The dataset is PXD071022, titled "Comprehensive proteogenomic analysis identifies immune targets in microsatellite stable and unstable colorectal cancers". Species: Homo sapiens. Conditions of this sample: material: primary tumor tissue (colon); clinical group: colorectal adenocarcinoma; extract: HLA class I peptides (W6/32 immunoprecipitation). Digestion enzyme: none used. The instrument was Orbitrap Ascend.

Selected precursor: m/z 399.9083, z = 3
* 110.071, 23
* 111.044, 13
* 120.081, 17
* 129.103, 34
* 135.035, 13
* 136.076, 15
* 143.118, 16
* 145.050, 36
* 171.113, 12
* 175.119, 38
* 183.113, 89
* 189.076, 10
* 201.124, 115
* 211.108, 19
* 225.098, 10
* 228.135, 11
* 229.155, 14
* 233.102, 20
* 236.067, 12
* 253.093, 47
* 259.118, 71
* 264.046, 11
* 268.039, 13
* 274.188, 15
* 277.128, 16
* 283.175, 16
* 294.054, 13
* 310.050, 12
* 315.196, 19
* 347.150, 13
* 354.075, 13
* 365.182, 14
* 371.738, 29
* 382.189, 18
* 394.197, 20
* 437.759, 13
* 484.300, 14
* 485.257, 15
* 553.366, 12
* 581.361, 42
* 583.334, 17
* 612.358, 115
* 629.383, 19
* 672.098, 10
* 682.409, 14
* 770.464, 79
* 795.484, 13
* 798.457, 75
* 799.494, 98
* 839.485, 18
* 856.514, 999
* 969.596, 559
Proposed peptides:
1. EVIGGLGAARVR (99%)
Mods: none; Elemental formula: C51H92N18O15; Theoretical neutral mass: 1196.6990 Da; Precursor mass error: +3.4 ppm; From protein: Mitochondrial inner membrane m-AAA protease component paraplegin (SPG7, Q9UQ90); Protein positions: 380-391; Protein's organism: Homo sapiens; Observed mass: 1196.703 Da
What each peak is: {"143.118": "int(IG-CO)", "171.113": "int(IG)", "175.119": "y(1)", "201.124": "a(2)", "211.108": "b(2)-H2O", "228.135": "int(IGG)", "274.188": "y(2)", "315.196": "y(6)++", "371.738": "y(7)++", "484.300": "y(4)-NH3", "612.358": "y(6)-NH3", "629.383": "y(6)", "799.494": "y(8)", "839.485": "y(9)-NH3", "856.514": "y(9)", "969.596": "y(10)"}